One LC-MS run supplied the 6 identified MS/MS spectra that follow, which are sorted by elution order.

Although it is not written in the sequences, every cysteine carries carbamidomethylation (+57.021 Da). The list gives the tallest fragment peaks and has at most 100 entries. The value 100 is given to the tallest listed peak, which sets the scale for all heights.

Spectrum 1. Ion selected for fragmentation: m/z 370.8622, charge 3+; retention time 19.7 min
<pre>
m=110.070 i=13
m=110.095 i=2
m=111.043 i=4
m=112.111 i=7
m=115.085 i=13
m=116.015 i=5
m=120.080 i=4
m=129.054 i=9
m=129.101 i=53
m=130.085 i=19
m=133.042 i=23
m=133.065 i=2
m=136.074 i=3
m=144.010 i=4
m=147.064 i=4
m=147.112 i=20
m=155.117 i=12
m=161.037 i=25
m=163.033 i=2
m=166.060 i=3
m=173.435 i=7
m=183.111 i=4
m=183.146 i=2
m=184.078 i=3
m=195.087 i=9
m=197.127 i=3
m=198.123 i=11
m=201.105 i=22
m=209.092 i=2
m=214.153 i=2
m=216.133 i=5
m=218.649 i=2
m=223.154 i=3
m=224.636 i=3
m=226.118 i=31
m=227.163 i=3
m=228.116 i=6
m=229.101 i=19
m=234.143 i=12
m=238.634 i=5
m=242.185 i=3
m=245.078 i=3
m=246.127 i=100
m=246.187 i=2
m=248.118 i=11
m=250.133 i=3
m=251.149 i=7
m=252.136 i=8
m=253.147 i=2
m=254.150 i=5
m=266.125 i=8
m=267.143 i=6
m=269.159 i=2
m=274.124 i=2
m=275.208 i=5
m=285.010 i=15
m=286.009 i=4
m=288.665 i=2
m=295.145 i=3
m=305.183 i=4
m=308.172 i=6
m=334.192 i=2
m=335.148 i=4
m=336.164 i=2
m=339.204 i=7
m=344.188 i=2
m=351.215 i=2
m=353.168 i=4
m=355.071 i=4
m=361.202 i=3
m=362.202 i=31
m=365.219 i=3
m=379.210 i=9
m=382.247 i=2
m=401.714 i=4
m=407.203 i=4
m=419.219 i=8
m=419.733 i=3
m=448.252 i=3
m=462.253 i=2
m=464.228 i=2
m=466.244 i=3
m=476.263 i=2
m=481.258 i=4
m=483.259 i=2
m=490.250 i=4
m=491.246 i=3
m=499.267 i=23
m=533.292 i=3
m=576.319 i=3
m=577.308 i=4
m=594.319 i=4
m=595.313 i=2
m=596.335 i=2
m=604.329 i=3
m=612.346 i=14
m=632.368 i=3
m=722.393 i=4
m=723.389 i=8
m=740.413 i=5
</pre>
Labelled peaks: imm. H = 110.07; y1-H2O = 129.10; y1-NH3 = 130.09; a1 = 133.04; y1 = 147.11; y2-H2O = 216.13; y2 = 234.14; a2 = 246.13; y5^2 = 250.13; internal-HGA = 266.13; b2 = 274.12; y3 = 305.18; internal-IHG = 308.17; internal-IPQ = 339.20; y4-H2O = 344.19; b3-H2O = 353.17; y4 = 362.20; internal-QIH = 379.21; internal-PQIH = 476.26; y5-H2O = 481.26; y5 = 499.27; y6-NH3 = 595.31; y6 = 612.35; y7-H2O = 722.39; y7-NH3 = 723.39; y7 = 740.41
Putative peptide: CIPQIHGASK (firm)
Formula: C47H79N15O14S
Monoisotopic mass: 1109.5652 Da
Intensity explained: 50%
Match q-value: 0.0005
Species: Fusobacterium nucleatum

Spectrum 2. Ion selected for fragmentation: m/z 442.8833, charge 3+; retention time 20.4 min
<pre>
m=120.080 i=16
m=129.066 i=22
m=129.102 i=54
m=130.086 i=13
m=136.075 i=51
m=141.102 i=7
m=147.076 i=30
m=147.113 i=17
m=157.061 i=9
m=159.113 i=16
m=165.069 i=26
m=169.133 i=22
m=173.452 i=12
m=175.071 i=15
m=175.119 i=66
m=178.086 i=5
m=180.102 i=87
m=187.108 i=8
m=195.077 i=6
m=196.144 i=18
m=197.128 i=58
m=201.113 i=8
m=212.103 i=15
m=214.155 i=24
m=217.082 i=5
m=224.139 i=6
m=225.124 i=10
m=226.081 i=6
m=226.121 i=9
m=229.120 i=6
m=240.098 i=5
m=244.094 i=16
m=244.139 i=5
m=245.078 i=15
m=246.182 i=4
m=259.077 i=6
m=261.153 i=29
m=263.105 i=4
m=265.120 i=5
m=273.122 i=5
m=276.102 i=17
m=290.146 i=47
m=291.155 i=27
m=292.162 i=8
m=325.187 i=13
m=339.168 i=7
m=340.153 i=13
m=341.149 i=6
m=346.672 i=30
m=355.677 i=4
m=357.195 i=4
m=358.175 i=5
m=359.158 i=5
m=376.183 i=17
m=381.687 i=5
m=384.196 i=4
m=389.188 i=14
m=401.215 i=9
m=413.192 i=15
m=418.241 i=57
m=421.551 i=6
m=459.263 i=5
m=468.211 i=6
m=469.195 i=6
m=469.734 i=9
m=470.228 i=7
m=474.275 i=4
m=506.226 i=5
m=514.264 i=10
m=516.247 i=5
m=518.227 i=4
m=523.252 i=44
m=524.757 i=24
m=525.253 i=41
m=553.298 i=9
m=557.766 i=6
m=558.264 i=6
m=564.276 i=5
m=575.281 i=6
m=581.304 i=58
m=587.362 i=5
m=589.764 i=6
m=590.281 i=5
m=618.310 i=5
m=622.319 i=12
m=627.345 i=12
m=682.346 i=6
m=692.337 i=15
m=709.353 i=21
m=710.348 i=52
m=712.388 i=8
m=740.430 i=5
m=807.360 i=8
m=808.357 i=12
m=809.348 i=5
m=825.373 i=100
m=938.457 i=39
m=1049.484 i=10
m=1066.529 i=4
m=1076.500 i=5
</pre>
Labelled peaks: imm. Y = 136.08; y1 = 175.12; b2-CH4SO = 197.13; y3-NH3^2 = 201.11; internal-DE-CO = 217.08; internal-ID = 229.12; internal-DE = 245.08; y2-NH3 = 273.12; internal-M[Oxidation]Q = 276.10; y2 = 290.15; y4^2 = 291.16; b3-CH4SO = 325.19; y5-H2O^2 = 346.67; y5^2 = 355.68; b3 = 389.19; y3-NH3 = 401.22; y6^2 = 413.19; y3 = 418.24; precursor-CH4SO^3 = 421.55; y7^2 = 469.73; y8-H2O^2 = 524.76; y8-NH3^2 = 525.25; b5-CH4SO = 553.30; y4-NH3 = 564.28; y4 = 581.30; b6-CH4SO = 682.35; y5-H2O = 692.34; y5 = 710.35; y6-H2O = 807.36; y6-NH3 = 808.36; y6 = 825.37; y7 = 938.46; y8-NH3 = 1049.48; y8 = 1066.53
Putative peptide: LM[Oxidation]QIDEYKDR (firm)
Formula: C56H91N15O20S
Monoisotopic mass: 1325.6286 Da
Intensity explained: 51%
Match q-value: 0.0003
Species: Fusobacterium nucleatum

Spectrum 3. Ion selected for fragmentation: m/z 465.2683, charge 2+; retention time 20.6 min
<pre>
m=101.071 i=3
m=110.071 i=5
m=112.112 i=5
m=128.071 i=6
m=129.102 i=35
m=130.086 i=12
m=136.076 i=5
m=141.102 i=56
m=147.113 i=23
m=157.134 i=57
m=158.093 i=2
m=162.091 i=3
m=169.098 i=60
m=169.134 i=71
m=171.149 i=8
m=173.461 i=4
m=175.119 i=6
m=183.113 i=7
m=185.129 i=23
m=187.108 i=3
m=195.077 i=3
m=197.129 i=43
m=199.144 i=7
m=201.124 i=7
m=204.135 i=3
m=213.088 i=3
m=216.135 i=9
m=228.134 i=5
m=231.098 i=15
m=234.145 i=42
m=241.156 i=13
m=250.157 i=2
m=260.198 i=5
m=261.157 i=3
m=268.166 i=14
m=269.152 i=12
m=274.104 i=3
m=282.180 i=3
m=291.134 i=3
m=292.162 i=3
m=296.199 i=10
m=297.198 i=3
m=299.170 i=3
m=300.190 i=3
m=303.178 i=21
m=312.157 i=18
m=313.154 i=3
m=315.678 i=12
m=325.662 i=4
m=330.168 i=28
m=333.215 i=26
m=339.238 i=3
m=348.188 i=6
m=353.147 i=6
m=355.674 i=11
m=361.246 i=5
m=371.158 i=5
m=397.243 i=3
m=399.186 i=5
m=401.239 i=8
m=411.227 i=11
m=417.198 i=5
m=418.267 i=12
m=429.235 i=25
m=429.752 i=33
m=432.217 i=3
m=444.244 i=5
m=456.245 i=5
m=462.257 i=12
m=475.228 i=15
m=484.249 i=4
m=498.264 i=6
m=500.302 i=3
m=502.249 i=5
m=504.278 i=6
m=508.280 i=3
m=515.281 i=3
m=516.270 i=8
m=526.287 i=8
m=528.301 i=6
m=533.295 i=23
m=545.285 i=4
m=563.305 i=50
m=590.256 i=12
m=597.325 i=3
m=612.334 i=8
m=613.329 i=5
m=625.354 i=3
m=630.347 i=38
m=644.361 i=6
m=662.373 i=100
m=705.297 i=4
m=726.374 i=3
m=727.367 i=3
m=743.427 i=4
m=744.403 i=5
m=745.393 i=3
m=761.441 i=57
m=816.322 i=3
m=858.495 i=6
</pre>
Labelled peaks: y1-H2O = 129.10; y1-NH3 = 130.09; a2 = 141.10; y1 = 147.11; b2 = 169.10; internal-PV-CO = 169.13; internal-VV-CO = 171.15; internal-VT-H2O = 183.11; internal-VS = 187.11; internal-PV = 197.13; internal-VV = 199.14; internal-VT = 201.12; internal-TE-H2O = 213.09; y2-H2O = 216.14; internal-TE = 231.10; y2 = 234.15; b3-H2O = 250.16; b3 = 268.17; internal-VVT-H2O = 282.18; internal-PVV = 296.20; internal-VVT = 300.19; internal-VTE-H2O = 312.16; internal-VTE = 330.17; y3 = 333.22; internal-PVVT = 397.24; internal-TEVS = 417.20; internal-VVTE = 429.24; y8^2 = 429.75; y4-H2O = 444.24; y4 = 462.26; internal-PVVTE = 526.29; y5 = 563.31; b6 = 597.33; internal-PVVTEV = 625.35; y6-H2O = 644.36; y6 = 662.37; y7-H2O = 743.43; y7 = 761.44; y8 = 858.50
Putative peptide: APVVTEVSK (firm)
Formula: C41H72N10O14
Monoisotopic mass: 928.5229 Da
Intensity explained: 64%
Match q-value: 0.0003
Species: Fusobacterium nucleatum

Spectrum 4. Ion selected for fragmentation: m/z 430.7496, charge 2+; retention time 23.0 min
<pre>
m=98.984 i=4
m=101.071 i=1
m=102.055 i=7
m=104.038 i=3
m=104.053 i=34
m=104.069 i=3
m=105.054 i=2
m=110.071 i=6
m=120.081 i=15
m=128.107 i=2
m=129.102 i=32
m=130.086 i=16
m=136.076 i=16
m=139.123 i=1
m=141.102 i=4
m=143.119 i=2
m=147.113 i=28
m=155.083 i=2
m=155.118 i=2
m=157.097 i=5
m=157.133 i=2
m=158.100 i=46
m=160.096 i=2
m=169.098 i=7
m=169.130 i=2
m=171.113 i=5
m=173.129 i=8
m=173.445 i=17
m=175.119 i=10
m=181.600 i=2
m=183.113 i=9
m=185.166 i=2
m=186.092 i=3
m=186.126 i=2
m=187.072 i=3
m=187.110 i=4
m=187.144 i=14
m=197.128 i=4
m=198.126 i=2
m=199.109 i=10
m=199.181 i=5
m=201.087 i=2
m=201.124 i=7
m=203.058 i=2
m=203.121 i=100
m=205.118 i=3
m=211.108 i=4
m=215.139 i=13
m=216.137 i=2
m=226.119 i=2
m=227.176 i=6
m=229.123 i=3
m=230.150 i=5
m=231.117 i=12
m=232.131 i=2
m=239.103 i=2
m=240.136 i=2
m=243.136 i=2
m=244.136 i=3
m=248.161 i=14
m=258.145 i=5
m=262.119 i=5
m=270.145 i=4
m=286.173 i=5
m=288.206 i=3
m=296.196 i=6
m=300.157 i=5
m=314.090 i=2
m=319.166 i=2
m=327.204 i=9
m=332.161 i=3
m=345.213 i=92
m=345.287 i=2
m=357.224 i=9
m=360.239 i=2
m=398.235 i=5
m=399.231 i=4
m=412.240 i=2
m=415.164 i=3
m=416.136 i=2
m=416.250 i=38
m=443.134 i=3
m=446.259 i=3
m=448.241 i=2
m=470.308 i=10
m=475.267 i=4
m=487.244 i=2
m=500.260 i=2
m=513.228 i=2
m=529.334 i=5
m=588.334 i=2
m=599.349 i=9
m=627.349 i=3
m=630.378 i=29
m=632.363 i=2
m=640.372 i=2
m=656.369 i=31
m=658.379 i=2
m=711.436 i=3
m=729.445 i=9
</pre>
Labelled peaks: imm. M = 104.05; imm. M isotope = 105.05; y1-H2O = 129.10; y1-NH3 = 130.09; internal-AP-CO = 141.10; y1 = 147.11; internal-AP = 169.10; internal-PT-CO = 171.11; internal-VT-CO = 173.13; internal-VT-H2O = 183.11; internal-TI-CO = 187.14; internal-TI-H2O = 197.13; internal-PT = 199.11; internal-VT = 201.12; a2 = 203.12; internal-TI = 215.14; y2-H2O = 230.15; b2 = 231.12; y2 = 248.16; internal-APT = 270.15; y3-H2O = 327.20; b3 = 332.16; y3 = 345.21; y4-H2O = 398.24; y4 = 416.25; y5 = 529.33; y6 = 630.38; y7-H2O = 711.44; y7 = 729.45
Putative peptide: MVTIAPTK (firm)
Formula: C38H69N9O11S
Monoisotopic mass: 859.4837 Da
Intensity explained: 60%
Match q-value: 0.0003
Species: Fusobacterium nucleatum

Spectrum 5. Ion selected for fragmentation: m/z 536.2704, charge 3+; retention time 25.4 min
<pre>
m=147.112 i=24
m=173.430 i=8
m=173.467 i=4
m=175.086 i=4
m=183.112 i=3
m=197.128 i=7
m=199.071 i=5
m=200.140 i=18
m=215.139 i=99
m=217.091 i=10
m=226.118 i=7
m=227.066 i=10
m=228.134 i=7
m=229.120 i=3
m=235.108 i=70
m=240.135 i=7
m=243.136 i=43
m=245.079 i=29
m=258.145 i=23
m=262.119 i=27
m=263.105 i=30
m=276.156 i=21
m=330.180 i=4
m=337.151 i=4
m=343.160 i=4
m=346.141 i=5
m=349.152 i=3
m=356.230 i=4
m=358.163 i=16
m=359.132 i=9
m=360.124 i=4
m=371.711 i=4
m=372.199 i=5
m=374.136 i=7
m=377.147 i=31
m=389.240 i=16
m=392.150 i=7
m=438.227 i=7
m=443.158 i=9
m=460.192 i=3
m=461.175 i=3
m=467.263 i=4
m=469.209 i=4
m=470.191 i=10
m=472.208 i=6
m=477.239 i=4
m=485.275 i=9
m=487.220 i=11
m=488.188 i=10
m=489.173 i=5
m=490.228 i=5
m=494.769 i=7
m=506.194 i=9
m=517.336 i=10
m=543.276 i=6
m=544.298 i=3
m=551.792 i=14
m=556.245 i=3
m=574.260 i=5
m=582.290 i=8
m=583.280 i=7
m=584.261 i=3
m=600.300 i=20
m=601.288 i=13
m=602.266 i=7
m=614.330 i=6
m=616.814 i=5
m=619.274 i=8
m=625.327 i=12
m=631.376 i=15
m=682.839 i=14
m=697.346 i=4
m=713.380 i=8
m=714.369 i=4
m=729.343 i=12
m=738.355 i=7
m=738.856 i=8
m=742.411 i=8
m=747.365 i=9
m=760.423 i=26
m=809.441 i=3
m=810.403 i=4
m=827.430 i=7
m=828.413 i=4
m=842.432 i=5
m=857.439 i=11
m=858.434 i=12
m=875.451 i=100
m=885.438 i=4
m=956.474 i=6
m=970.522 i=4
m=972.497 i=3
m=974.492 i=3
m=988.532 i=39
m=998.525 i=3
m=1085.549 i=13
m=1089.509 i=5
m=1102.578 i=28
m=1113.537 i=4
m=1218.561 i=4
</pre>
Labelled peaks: y1 = 147.11; internal-NI-CO = 200.14; a2 = 215.14; internal-ED-H2O = 227.07; internal-NI = 228.13; internal-ID = 229.12; internal-DF-CO = 235.11; b2 = 243.14; internal-ED = 245.08; y2-H2O = 258.15; internal-FN = 262.12; internal-DF = 263.11; y2 = 276.16; internal-NID = 343.16; internal-NKI = 356.23; b3 = 358.16; y6-H2O^2 = 371.71; y6-NH3^2 = 372.20; internal-DFN = 377.15; y3 = 389.24; y7^2 = 438.23; internal-NIDE = 472.21; internal-ENKI = 485.28; b4-H2O = 487.22; internal-DFNI = 490.23; y8^2 = 494.77; y4 = 517.34; y9-NH3^2 = 543.28; y9^2 = 551.79; y10-NH3^2 = 616.81; b5 = 619.27; y10^2 = 625.33; y5 = 631.38; y11^2 = 682.84; y12-H2O^2 = 738.36; y12-NH3^2 = 738.86; y6-H2O = 742.41; y12^2 = 747.37; y6 = 760.42; y7-H2O = 857.44; y7-NH3 = 858.43; y7 = 875.45; y8-H2O = 970.52; y8 = 988.53; y9-NH3 = 1085.55; y9 = 1102.58; b10 = 1218.56
Putative peptide: LEDFNIDENKIEK (firm)
Formula: C70H111N17O26
Monoisotopic mass: 1605.7886 Da
Intensity explained: 74%
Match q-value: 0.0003
Species: Fusobacterium nucleatum

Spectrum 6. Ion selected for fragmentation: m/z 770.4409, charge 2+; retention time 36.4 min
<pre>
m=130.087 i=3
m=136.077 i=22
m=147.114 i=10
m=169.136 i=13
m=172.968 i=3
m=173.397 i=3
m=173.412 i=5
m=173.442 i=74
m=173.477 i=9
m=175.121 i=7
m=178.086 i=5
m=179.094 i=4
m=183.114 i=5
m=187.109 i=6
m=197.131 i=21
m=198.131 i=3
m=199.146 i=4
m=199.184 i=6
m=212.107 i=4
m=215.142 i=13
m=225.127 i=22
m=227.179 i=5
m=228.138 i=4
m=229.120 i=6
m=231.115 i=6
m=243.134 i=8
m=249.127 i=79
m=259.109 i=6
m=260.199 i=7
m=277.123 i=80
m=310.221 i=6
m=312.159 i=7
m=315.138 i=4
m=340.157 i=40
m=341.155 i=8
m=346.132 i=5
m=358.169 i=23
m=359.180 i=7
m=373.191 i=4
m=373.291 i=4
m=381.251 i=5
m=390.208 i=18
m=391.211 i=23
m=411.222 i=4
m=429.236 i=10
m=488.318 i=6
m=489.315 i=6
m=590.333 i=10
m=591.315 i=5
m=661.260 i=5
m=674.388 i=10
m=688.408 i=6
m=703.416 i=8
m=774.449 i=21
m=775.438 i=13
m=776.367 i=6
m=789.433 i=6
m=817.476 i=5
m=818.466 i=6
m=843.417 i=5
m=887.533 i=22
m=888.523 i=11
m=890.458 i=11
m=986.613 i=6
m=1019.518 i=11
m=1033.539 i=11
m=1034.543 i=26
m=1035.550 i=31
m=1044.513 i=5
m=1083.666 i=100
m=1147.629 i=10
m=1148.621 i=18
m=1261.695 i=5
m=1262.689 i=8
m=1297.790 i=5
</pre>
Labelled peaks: y1 = 175.12; a2 = 215.14; b2-H2O = 225.13; b2 = 243.13; internal-DVP = 312.16; b3-H2O = 340.16; b3 = 358.17; internal-PVIA = 381.25; y5 = 590.33; y6 = 703.42; y7 = 774.45; y8 = 887.53; y9 = 986.61; y10 = 1083.67; b11-H2O = 1147.63; b11-NH3 = 1148.62; b12-NH3 = 1261.70
Putative peptide: ELDVPVIALSQLSR (firm)
Formula: C68H118N18O22
Monoisotopic mass: 1538.8668 Da
Intensity explained: 32%
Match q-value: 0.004
Species: Fusobacterium nucleatum

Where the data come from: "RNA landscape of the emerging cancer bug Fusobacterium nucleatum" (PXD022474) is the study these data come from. Organism(s): Fusobacterium nucleatum subsp. nucleatum ATCC 23726. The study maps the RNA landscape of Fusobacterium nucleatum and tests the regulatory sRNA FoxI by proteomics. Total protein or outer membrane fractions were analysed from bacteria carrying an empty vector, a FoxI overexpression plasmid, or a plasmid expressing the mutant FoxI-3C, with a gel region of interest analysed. Peptides were produced with trypsin as the protease. The fragmentation method was HCD, and the measurements were made on Orbitrap Fusion.